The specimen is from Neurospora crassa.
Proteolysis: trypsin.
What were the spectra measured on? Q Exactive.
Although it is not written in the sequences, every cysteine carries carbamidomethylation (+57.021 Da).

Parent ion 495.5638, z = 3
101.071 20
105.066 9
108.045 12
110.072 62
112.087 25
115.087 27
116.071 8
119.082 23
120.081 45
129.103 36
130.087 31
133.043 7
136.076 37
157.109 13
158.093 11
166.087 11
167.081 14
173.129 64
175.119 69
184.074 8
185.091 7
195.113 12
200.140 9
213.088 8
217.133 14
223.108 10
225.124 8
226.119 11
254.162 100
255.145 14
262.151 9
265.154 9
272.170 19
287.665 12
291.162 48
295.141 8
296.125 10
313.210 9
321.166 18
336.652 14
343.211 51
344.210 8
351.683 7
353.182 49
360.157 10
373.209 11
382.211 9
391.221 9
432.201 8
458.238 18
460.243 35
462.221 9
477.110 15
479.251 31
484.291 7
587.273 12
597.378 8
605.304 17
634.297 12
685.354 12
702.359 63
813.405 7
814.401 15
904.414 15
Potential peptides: {"RPHS(ph)PQPFDAPR": "99%"}
Precursor error: -1.7 ppm | Share of listed intensity explained: 47% | Backbone bonds with an ion: 8 of 11 | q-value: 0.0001 | Protein's organism: Neurospora crassa | Measured neutral mass: 1483.670 Da | Residues whose order the peaks leave open: R1-P2, S4-Q6
Explained peaks: [(254.16, "b2"), (175.12, "y1"), (702.36, "y6"), (110.07, "Imm-H"), (343.21, "y3"), (120.08, "Imm-F"), (460.24, "b4-H3PO4"), (112.09, "Imm-R-NH3"), (101.07, "Imm-Q"), (272.17, "y2"), (458.24, "y4"), (605.30, "y5"), (255.15, "y2-NH3"), (157.11, "y1-H2O"), (685.35, "b6-H3PO4"), (158.09, "y1-NH3"), (373.21, "b3-H2O"), (226.12, "internal-PQ"), (360.16, "internal-PFD"), (391.22, "b3"), (351.68, "y6 2+")]